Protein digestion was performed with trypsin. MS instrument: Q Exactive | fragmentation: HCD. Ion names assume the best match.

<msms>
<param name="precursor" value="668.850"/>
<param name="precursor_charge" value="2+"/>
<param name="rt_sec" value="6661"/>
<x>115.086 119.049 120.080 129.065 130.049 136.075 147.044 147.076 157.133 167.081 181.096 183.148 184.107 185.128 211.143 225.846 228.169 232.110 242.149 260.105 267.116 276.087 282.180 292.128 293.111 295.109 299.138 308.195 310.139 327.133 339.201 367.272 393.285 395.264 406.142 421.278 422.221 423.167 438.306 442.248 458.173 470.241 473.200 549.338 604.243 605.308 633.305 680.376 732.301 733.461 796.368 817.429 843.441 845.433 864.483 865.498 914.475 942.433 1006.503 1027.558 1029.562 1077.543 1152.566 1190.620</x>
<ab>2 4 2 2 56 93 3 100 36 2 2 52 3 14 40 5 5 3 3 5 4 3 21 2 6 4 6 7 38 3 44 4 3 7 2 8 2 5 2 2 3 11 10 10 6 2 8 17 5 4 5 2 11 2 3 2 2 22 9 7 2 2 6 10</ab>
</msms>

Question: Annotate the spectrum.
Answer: y1 (147.076), y2 (310.139), y3 (473.200), y4 (604.243), y5 (732.301), y7 (942.433), y9 (1152.566), b2 (185.128), b3 (282.180), b4 (395.264), b7 (733.461), b9 (1027.558), b10 (1190.620), y1-H2O (129.065), y1-NH3 (130.049), y2-H2O (292.128), y2-NH3 (293.111), a2 (157.133), a4 (367.272), internal IP-CO (183.148), internal IP (211.143), internal QM-CO (232.110), internal IQ (242.149), internal QM (260.105), internal MY-CO (267.116), internal MY (295.109), internal YY-CO (299.138), internal PLP (308.195), internal YY (327.133), internal PIQ (339.201), internal IPLP (421.278), internal QMY (423.167), internal MYY (458.173), internal PIQM (470.241), internal PLPIQ (549.338), internal PIQMY (633.305), internal PLPIQM (680.376), internal PIQMYY (796.368), imm. Y (136.075)

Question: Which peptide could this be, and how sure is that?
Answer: AIPLPIQMYYQ - 99%

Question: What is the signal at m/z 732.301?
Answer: The peak at m/z 732.301 is the ion y5, which here means the last 5 residues (QMYYQ), charge 1+.

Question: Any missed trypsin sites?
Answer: None present.